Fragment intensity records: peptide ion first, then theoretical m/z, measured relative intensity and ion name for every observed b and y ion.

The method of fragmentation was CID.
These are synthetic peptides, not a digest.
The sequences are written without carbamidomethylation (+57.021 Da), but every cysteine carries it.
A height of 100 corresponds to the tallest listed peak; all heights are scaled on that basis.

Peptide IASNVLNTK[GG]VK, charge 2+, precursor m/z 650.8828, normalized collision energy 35
246.18	4	y2
272.16	3	b3
386.20	4	b4
458.28	3	y7²⁺
485.27	27	b5
488.32	10	y3
515.31	6	y8²⁺
528.30	2	b9²⁺
558.82	54	y9²⁺
577.83	1	b10²⁺
589.37	19	y4
594.34	24	y10²⁺
598.36	10	b6
703.41	46	y5
712.40	5	b7
813.45	3	b8
816.49	100	y6
915.56	16	y7
1029.61	7	y8
1055.58	5	b9
1116.64	11	y9
1154.65	13	b10
1187.67	1	y10

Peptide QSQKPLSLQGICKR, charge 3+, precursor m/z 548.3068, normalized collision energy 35
317.18	6	y5²⁺
381.21	6	y6²⁺
437.75	12	y7²⁺
463.24	12	y3
481.27	12	y8²⁺
505.79	6	b9²⁺
576.33	6	y4
586.33	100	y10²⁺
633.35	44	y5
650.38	19	y11²⁺
714.41	19	y12²⁺
734.90	12	b13²⁺
757.93	6	y13²⁺
761.41	19	y6

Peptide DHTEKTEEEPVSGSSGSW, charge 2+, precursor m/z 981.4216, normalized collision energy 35
349.15	2	y3
354.14	2	b3
436.18	4	y4
483.18	5	b4
523.21	3	y5
580.24	7	y6
611.28	5	b5
648.29	2	b11²⁺
667.27	31	y7
691.81	2	b12²⁺
712.33	3	b6
740.33	1	y14²⁺
763.83	5	b14²⁺
766.34	3	y8
807.35	6	b15²⁺
835.86	10	b16²⁺
841.37	8	b7
855.38	3	y16²⁺
863.39	100	y9
879.38	35	b17²⁺
923.91	19	y17²⁺
970.41	16	b8
992.43	7	y10
1099.45	91	b9
1121.47	4	y11
1196.51	2	b10
1250.52	3	y12
1295.57	41	b11
1351.56	5	y13
1382.61	16	b12
1439.63	4	b13
1479.66	6	y14
1526.66	5	b14
1608.70	4	y15
1709.75	7	y16

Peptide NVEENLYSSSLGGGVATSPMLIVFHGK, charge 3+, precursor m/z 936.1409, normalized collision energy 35
341.19	1	y3
343.16	3	b3
472.20	4	b4
472.77	2	y8²⁺
488.26	4	y4
521.30	6	y9²⁺
564.82	4	y10²⁺
586.25	3	b5
587.33	11	y5
615.34	4	y11²⁺
650.86	2	y12²⁺
699.33	14	b6
700.41	12	y6
728.90	3	y14²⁺
757.41	9	y15²⁺
785.92	9	y16²⁺
813.50	5	y7
842.47	11	y17²⁺
862.39	8	b7
885.98	9	y18²⁺
944.54	2	y8
949.43	1	b8
973.01	50	y20²⁺
1036.46	4	b9
1041.59	14	y9
1054.55	98	y21²⁺
1111.09	22	y22²⁺
1123.49	3	b10
1128.62	8	y10
1168.11	33	y23²⁺
1229.67	7	y11
1232.63	36	y24²⁺
1236.57	3	b11
1293.60	4	b12
1297.15	100	y25²⁺
1300.71	7	y12
1302.14	7	b25²⁺
1407.64	1	b14
1506.71	2	b15
1678.79	1	b17

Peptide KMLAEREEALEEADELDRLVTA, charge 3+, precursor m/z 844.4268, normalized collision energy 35
559.36	2	y5
586.31	2	b10²⁺
650.83	3	b11²⁺
674.38	3	y6
715.35	5	b12²⁺
737.38	3	y13²⁺
750.87	4	b13²⁺
772.89	1	y14²⁺
787.47	3	y7
808.39	4	b14²⁺
872.91	5	b15²⁺
916.51	2	y8
929.45	6	b16²⁺
987.49	5	b8
1031.54	4	y9
1065.01	13	b18²⁺
1102.57	2	y10
1121.55	43	b19²⁺
1136.57	2	y20²⁺
1171.61	100	b10
1202.09	6	y21²⁺

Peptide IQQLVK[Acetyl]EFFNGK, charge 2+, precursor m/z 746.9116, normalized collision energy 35
242.15	26	b2
318.18	26	y3
370.21	32	b3
371.18	5	y6²⁺
441.26	2	b7²⁺
456.23	4	y7²⁺
465.25	51	y4
483.29	22	b4
505.77	3	y8²⁺
562.31	1	y9²⁺
582.36	60	b5
612.31	42	y5
626.34	32	y10²⁺
645.35	2	b10²⁺
673.86	5	b11²⁺
690.37	26	y11²⁺
741.36	29	y6
752.47	5	b6
881.51	36	b7
911.46	100	y7
1010.53	61	y8
1028.58	38	b8
1123.61	39	y9
1175.65	42	b9
1251.67	65	y10
1289.69	14	b10
1346.71	12	b11

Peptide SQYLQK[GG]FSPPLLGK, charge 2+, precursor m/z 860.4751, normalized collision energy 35
317.22	6	y3
356.22	1	y7²⁺
379.16	9	b3
430.30	2	y4
492.25	5	b4
505.26	2	b7²⁺
527.36	9	y5
548.77	2	b8²⁺
550.83	3	y9²⁺
597.30	2	b9²⁺
614.86	4	y10²⁺
620.30	7	b5
624.41	100	y6
671.40	11	y11²⁺
702.37	4	b11²⁺
711.44	43	y7
752.93	30	y12²⁺
758.91	18	b12²⁺
787.42	23	b13²⁺
1009.51	15	b7
1096.54	34	b8
1100.65	18	y9
1193.59	2	b9
1228.70	11	y10
1290.65	1	b10
1341.79	7	y11
1403.73	10	b11
1504.85	3	y12
1516.82	16	b12
1573.84	3	b13

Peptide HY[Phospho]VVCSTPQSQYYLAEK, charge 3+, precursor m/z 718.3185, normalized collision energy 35
276.16	4	y2
312.17	2	y5²⁺
347.19	6	y3
370.14	4	b5²⁺
413.65	1	b6²⁺
457.73	4	y7²⁺
460.28	6	y4
464.18	2	b7²⁺
480.16	3	b3
501.25	5	y8²⁺
512.70	3	b8²⁺
565.28	2	y9²⁺
576.73	2	b9²⁺
579.23	7	b4
613.81	100	y10²⁺
620.25	8	b10²⁺
623.34	10	y5
664.33	14	y11²⁺
684.28	6	b11²⁺
707.85	8	y12²⁺
739.26	10	b5
765.81	8	b12²⁺
786.40	9	y6
787.86	5	y13²⁺
826.30	6	b6
837.40	2	y14²⁺
847.34	9	b13²⁺
886.93	2	y15²⁺
903.88	9	b14²⁺
914.46	6	y7
927.34	23	b7
939.40	11	b15²⁺
1001.49	9	y8
1003.92	9	b16²⁺
1024.40	2	b8
1129.55	2	y9
1152.45	4	b9
1226.61	17	y10

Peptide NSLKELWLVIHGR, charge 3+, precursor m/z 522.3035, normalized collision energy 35
175.12	4	y1
185.10	9	y3²⁺
202.08	1	b2
232.14	13	y2
241.65	10	y4²⁺
291.18	15	y5²⁺
315.17	1	b3
347.72	15	y6²⁺
369.20	51	y3
436.24	15	b7²⁺
440.76	17	y7²⁺
443.26	33	b4
482.28	74	y4
492.78	10	b8²⁺
497.30	21	y8²⁺
542.31	8	b9²⁺
561.82	34	y9²⁺
572.30	5	b5
581.35	63	y5
598.86	2	b10²⁺
625.87	3	y10²⁺
667.39	11	b11²⁺
682.41	100	y11²⁺
685.39	11	b6
694.44	18	y6
695.90	10	b12²⁺
725.93	8	y12²⁺
871.47	14	b7
880.52	4	y7
984.55	12	b8
993.60	2	y8
1083.62	7	b9
1196.70	1	b10